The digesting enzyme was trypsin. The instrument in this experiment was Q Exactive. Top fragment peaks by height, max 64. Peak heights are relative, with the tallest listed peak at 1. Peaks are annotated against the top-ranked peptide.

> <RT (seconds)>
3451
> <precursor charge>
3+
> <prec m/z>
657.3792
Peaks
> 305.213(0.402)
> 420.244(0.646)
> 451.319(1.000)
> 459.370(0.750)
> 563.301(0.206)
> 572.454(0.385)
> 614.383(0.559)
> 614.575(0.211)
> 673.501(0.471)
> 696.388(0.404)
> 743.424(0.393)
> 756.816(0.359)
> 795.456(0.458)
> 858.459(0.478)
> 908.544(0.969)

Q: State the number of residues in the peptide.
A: Residue count: 10.

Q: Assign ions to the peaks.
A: 451.319 y1, 614.383 y2, 743.424 y3, 420.244 b1, 696.388 b3, 795.456 b4, 908.544 b5, 305.213 tag ion

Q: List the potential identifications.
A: [TMTpro]-DLYVLRYEYK[TMTpro]
ID confidence: 0.99

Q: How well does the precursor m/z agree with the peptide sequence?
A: The expected m/z is 657.3796, making the error -0.6 ppm.

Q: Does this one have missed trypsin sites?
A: Total missed: 1 (after R6).

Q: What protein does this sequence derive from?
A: Proteasome inhibitor PI31 subunit (PSMF1, Q92530), residues 63 to 72.